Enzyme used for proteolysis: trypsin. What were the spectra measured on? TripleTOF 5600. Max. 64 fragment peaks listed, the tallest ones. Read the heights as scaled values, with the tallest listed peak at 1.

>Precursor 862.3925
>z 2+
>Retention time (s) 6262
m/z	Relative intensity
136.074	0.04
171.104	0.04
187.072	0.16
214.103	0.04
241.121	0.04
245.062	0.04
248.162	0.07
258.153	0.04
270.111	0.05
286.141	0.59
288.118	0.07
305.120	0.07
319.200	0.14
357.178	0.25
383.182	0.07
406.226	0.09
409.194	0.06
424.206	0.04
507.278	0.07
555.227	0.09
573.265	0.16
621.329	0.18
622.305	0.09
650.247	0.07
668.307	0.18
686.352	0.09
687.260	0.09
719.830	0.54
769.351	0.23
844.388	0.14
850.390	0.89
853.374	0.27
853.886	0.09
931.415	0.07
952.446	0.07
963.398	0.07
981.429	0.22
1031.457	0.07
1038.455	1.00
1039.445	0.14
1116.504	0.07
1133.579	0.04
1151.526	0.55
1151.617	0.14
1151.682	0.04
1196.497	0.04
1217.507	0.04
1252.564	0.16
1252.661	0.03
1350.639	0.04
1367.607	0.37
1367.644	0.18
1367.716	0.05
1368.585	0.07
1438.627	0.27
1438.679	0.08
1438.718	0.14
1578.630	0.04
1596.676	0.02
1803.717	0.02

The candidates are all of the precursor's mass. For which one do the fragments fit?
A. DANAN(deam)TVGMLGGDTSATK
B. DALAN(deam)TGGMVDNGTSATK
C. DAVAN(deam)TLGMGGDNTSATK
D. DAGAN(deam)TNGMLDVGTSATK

C, that is, DAVAN(deam)TLGMGGDNTSATK. Count of matched b and y ions: 8 for A, 8 for B, 19 for C and 7 for D.

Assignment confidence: 0.99
Interpreted peaks: y2 (248.162) | y3 (319.200) | y4 (406.226) | y5 (507.278) | y6 (621.329) | y9 (850.390) | y10 (981.429) | y11 (1038.455) | y12 (1151.526) | y13 (1252.564) | y14 (1367.607) | y15 (1438.627) | y15 2+ (719.830) | y16 2+ (769.351) | b2 (187.072) | b3 (286.141) | b4 (357.178) | b10 (931.415) | b13 (1217.507) | precursor-H2O 2+ (853.374) | precursor-NH3 2+ (853.886) | internal-AN(deam)T-H2O (270.111) | internal-AN(deam)T (288.118)